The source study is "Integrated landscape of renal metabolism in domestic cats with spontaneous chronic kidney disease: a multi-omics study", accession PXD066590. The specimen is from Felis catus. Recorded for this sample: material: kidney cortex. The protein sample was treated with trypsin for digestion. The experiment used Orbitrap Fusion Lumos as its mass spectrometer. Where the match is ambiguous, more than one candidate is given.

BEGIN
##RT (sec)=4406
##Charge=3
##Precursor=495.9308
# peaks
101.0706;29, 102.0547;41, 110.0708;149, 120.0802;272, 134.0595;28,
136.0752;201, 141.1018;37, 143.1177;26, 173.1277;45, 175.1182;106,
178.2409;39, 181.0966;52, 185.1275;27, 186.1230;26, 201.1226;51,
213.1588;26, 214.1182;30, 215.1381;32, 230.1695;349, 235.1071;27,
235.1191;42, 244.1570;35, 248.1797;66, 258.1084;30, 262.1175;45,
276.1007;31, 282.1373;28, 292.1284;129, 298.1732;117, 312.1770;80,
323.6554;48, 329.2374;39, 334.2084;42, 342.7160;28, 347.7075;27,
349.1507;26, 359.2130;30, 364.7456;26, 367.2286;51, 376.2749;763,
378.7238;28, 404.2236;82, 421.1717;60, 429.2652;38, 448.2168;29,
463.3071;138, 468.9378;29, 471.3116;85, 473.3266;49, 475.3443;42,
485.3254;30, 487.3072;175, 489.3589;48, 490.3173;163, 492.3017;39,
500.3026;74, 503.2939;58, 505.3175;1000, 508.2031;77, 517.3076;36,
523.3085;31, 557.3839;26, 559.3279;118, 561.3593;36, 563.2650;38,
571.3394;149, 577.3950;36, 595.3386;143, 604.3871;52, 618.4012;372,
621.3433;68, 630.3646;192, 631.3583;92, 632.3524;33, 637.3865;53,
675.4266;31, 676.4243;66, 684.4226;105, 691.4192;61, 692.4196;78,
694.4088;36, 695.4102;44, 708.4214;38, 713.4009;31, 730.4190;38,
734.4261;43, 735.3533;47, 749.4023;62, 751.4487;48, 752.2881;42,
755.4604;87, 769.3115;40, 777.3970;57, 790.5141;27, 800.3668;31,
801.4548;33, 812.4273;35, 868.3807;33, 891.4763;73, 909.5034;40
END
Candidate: YQESFNVIEK[TMT6plex]
How sure: 99%
Chemical formula: C65[13C]4H105N14[15N]O21
Theoretical neutral mass: 1484.7714 Da
Precursor error: -0.6 ppm
Backbone bonds with an ion: 7 of 9
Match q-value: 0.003
Source protein: Enoyl-CoA hydratase 1 (ECH1, A0ABI8AAK7)
Protein positions: 141-150
Species: Felis catus
Stretches of unproven order: Y1-Q2, F5-N6
Marked peaks: immonium Q 101.0706 | immonium E 102.0547 | immonium F 120.0802 | immonium Y 136.0752 | cleaved tag 230.1695 | y2-H2O++ 244.1570 | b2+ 292.1284 | internal SFN 349.1507 | y1+ 376.2749 | b3+ 421.1717 | internal SFNV 448.2168 | y2-H2O+ 487.3072 | y2+ 505.3175 | b4+ 508.2031 | y3+ 618.4012 | b6-NH3+ 752.2881 | b6+ 769.3115 | b7+ 868.3807